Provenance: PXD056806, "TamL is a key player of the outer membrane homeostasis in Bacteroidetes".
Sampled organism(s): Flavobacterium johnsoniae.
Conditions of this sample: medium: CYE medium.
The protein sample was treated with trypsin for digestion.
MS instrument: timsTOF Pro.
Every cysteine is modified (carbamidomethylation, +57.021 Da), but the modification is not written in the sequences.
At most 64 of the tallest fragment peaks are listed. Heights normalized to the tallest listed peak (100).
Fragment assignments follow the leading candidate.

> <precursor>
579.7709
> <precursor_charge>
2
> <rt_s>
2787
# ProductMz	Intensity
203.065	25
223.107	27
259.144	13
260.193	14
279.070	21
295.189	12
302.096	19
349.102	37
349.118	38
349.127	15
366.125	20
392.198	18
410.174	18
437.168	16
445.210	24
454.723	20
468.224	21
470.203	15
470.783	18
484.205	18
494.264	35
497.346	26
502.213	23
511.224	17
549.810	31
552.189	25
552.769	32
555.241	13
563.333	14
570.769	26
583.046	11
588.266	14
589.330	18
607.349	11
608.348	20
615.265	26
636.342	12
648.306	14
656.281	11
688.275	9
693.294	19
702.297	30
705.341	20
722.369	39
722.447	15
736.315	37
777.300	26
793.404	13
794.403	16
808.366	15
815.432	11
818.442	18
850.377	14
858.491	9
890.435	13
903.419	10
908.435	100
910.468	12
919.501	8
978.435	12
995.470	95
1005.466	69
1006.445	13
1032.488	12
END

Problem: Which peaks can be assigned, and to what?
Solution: 494.26 (y4), 607.35 (y5 +L), 722.37 (y6 +D), 793.40 (y7 +A), 908.44 (y8 +D), 454.72 (y8++), 995.47 (y9 +S), 366.13 (b3 +YSD), 437.17 (b4 +A), 552.19 (b5 +D), 736.32 (b7 +LA), 589.33 (y5-H2O), 705.34 (y6-NH3), 890.44 (y8-H2O), 978.44 (y9-NH3), 223.11 (a2), 570.77 (precursor-H2O++), 302.10 (internal DAD)

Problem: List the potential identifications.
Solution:
1. YSDADLAEFK, probability 99%

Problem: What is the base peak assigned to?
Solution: The peak at m/z 908.435 is y8: the last 8 residues (DADLAEFK), charge 1+.

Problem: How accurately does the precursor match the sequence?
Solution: Using the theoretical m/z of 579.7693, one obtains an error of +2.7 ppm.

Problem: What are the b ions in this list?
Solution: b3, b4, b5 and b7.